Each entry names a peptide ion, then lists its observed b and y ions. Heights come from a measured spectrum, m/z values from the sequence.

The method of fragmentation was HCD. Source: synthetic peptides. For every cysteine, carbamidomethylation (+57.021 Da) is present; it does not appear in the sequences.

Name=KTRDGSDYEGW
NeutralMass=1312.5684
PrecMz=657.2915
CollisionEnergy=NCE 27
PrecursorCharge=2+
205.097 ... 552 [y1+] / 262.119 ... 829 [y2+]
380.683 ... 106 [b7++] / 386.251 ... 52 [b3+]
391.161 ... 80 [y3+] / 462.215 ... 175 [b8++]
501.278 ... 179 [b4+] / 526.736 ... 940 [b9++]
554.225 ... 140 [y4+] / 555.247 ... 741 [b10++]
558.299 ... 43 [b5+] / 760.358 ... 646 [b7+]
813.305 ... 49 [y7+] / 923.422 ... 403 [b8+]
1052.464 ... 999 [b9+] / 1084.433 ... 59 [y9+]
1109.486 ... 598 [b10+] / 1185.481 ... 201 [y10+]

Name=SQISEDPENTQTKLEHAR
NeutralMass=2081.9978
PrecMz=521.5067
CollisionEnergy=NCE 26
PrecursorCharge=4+
175.119 ... 22 [y1+] / 192.111 ... 5 [y3++]
216.098 ... 887 [b2+] / 246.156 ... 9 [y2+]
329.182 ... 183 [b3+] / 361.868 ... 25 [y9+++]
377.222 ... 8 [y6++] / 383.215 ... 52 [y3+]
399.883 ... 34 [y10+++] / 416.214 ... 48 [b4+]
427.746 ... 47 [y7++] / 475.248 ... 630 [y12+++]
491.775 ... 49 [y8++] / 512.258 ... 50 [y4+]
513.590 ... 133 [y13+++] / 542.299 ... 188 [y9++]
545.257 ... 33 [b5+] / 556.604 ... 22 [y14+++]
585.615 ... 171 [y15+++] / 599.320 ... 529 [y10++]
623.310 ... 270 [y16+++] / 625.342 ... 45 [y5+]
660.284 ... 144 [b6+] / 663.842 ... 136 [y11++]
712.368 ... 999 [y12++] / 753.437 ... 25 [y6+]
757.336 ... 8 [b7+] / 769.882 ... 482 [y13++]
834.403 ... 253 [y14++] / 854.484 ... 29 [y7+]
877.919 ... 390 [y15++] / 886.379 ... 26 [b8+]
982.543 ... 6 [y8+]

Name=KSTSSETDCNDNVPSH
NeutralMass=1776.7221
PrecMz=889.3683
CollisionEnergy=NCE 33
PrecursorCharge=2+
156.077 ... 513 [y1+] / 216.134 ... 25 [b2+]
243.109 ... 170 [y2+] / 340.162 ... 999 [y3+]
439.230 ... 56 [y4+] / 553.273 ... 39 [y5+]
613.236 ... 32 [b11++] / 620.289 ... 51 [b6+]
719.791 ... 30 [b13++] / 721.336 ... 30 [b7+]
836.363 ... 71 [b8+] / 942.373 ... 34 [y8+]
1057.400 ... 24 [y9+] / 1158.448 ... 42 [y10+]
1225.464 ... 37 [b11+] / 1339.507 ... 39 [b12+]
1438.575 ... 92 [b13+]

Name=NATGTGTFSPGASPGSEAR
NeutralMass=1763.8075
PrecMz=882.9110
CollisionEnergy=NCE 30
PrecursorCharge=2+
175.119 ... 60 [y1+] / 186.087 ... 94 [b2+]
246.156 ... 56 [y2+] / 287.135 ... 41 [b3+]
344.156 ... 27 [b4+] / 445.204 ... 29 [b5+]
464.728 ... 35 [y10++] / 502.226 ... 31 [b6+]
519.252 ... 30 [y5+] / 616.305 ... 308 [y6+]
703.337 ... 204 [y7+] / 774.374 ... 74 [y8+]
831.396 ... 79 [y9+] / 837.374 ... 52 [b9+]
928.448 ... 999 [y10+] / 1015.480 ... 461 [y11+]
1162.549 ... 204 [y12+] / 1263.596 ... 128 [y13+]
1320.618 ... 213 [y14+] / 1421.666 ... 89 [y15+]
1478.687 ... 120 [y16+] / 1579.735 ... 50 [y17+]

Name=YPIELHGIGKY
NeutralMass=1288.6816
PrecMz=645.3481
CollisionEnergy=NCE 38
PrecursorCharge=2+
182.081 ... 794 [y1+] / 261.123 ... 785 [b2+]
310.176 ... 415 [y2+] / 337.685 ... 46 [y6++]
367.198 ... 552 [y3+] / 374.207 ... 114 [b3+]
377.200 ... 76 [b6++] / 405.711 ... 97 [b7++]
458.748 ... 85 [y8++] / 480.282 ... 170 [y4+]
503.250 ... 485 [b4+] / 515.290 ... 72 [y9++]
537.303 ... 700 [y5+] / 554.811 ... 155 [b10++]
563.816 ... 524 [y10++] / 616.334 ... 152 [b5+]
674.362 ... 999 [y6+] / 787.446 ... 480 [y7+]
810.414 ... 281 [b7+] / 916.489 ... 872 [y8+]
923.499 ... 129 [b8+] / 1029.573 ... 732 [y9+]
1108.615 ... 60 [b10+] / 1126.625 ... 313 [y10+]

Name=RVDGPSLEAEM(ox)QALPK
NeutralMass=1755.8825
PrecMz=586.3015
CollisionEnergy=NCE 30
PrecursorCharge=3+
147.113 ... 205 [y1+] / 244.166 ... 999 [y2+]
256.177 ... 19 [b2+] / 263.143 ... 24 [b5++]
352.194 ... 24 [y6++] / 357.250 ... 161 [y3+]
371.204 ... 125 [b3+] / 427.722 ... 66 [b8++]
428.225 ... 129 [b4+] / 428.287 ... 59 [y4+]
463.241 ... 22 [b9++] / 525.278 ... 14 [b5+]
527.762 ... 52 [b10++] / 556.345 ... 62 [y5+]
601.280 ... 52 [b11++] / 612.310 ... 485 [b6+]
665.309 ... 89 [b12++] / 700.827 ... 197 [b13++]
703.381 ... 165 [y6+] / 725.394 ... 485 [b7+]
832.423 ... 183 [y7+] / 854.437 ... 362 [b8+]
903.460 ... 259 [y8+] / 925.474 ... 145 [b9+]
1032.503 ... 109 [y9+] / 1054.516 ... 100 [b10+]
1145.587 ... 16 [y10+] / 1201.552 ... 48 [b11+]
1400.647 ... 19 [b13+]

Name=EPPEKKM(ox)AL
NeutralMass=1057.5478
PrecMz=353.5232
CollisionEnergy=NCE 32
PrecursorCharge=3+
132.102 ... 430 [y1+] / 203.139 ... 245 [y2+]
227.103 ... 558 [b2+] / 350.174 ... 144 [y3+]
355.198 ... 187 [b6++] / 368.207 ... 77 [y6++]
416.733 ... 999 [y7++] / 478.269 ... 222 [y4+]
606.364 ... 361 [y5+] / 735.407 ... 402 [y6+]

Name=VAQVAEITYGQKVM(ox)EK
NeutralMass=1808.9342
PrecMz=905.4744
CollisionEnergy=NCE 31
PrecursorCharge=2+
147.113 ... 61 [y1+] / 171.113 ... 150 [b2+]
276.155 ... 34 [y2+] / 299.171 ... 999 [b3+]
398.240 ... 210 [b4+] / 423.191 ... 174 [y3+]
469.277 ... 143 [b5+] / 522.259 ... 109 [y4+]
598.320 ... 227 [b6+] / 606.818 ... 25 [y10++]
650.354 ... 126 [y5+] / 706.858 ... 68 [y12++]
711.404 ... 109 [b7+] / 756.392 ... 176 [y13++]
778.413 ... 29 [y6+] / 820.422 ... 189 [y14++]
835.434 ... 337 [y7+] / 855.940 ... 112 [y15++]
998.498 ... 267 [y8+] / 1099.545 ... 571 [y9+]
1212.629 ... 320 [y10+] / 1341.672 ... 275 [y11+]
1387.758 ... 66 [b13+] / 1412.709 ... 387 [y12+]

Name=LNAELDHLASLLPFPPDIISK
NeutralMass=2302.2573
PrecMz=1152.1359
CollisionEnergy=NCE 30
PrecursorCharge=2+
147.113 ... 38 [y1+] / 228.134 ... 58 [b2+]
234.145 ... 199 [y2+] / 299.171 ... 52 [b3+]
347.229 ... 191 [y3+] / 460.313 ... 84 [y4+]
672.393 ... 77 [y6+] / 769.445 ... 999 [y7+]
793.384 ... 237 [b7+] / 906.468 ... 306 [b8+]
977.505 ... 297 [b9+] / 1013.567 ... 663 [y9+]
1064.537 ... 135 [b10+] / 1126.651 ... 143 [y10+]
1177.621 ... 205 [b11+] / 1290.705 ... 523 [b12+]
1397.804 ... 74 [y13+] / 1534.826 ... 171 [b14+]

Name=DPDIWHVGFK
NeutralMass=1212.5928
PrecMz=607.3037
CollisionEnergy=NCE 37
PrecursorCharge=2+
147.113 ... 240 [y1+] / 213.087 ... 688 [b2+]
294.181 ... 97 [y2+] / 328.114 ... 999 [b3+]
351.203 ... 357 [y3+] / 387.208 ... 29 [y6++]
443.750 ... 19 [y7++] / 450.271 ... 500 [y4+]
501.264 ... 24 [y8++] / 534.251 ... 7 [b9++]
549.790 ... 93 [y9++] / 587.330 ... 412 [y5+]
764.336 ... 37 [b6+] / 773.409 ... 463 [y6+]
863.405 ... 8 [b7+] / 886.493 ... 160 [y7+]
920.426 ... 14 [b8+] / 1001.520 ... 187 [y8+]

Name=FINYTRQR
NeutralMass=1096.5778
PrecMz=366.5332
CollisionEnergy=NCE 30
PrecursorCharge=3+
175.119 ... 207 [y1+] / 261.160 ... 14 [b2+]
280.667 ... 13 [y4++] / 303.178 ... 47 [y2+]
362.198 ... 119 [y5++] / 398.211 ... 9 [b6++]
419.220 ... 999 [y6++] / 475.762 ... 638 [y7++]
560.326 ... 11 [y4+]

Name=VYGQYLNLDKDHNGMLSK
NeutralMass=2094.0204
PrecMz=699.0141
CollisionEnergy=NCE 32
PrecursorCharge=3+
147.113 ... 518 [y1+] / 234.145 ... 190 [y2+]
263.139 ... 324 [b2+] / 347.229 ... 136 [y3+]
515.261 ... 121 [y9++] / 535.291 ... 110 [y5+]
597.811 ... 85 [b10++] / 629.316 ... 113 [y11++]
649.334 ... 162 [y6+] / 686.338 ... 216 [y12++]
742.880 ... 353 [y13++] / 786.393 ... 123 [y7+]
824.412 ... 367 [y14++] / 888.441 ... 101 [y15++]
901.420 ... 116 [y8+] / 916.952 ... 999 [y16++]
998.483 ... 389 [y17++] / 1144.542 ... 131 [y10+]
1371.669 ... 125 [y12+]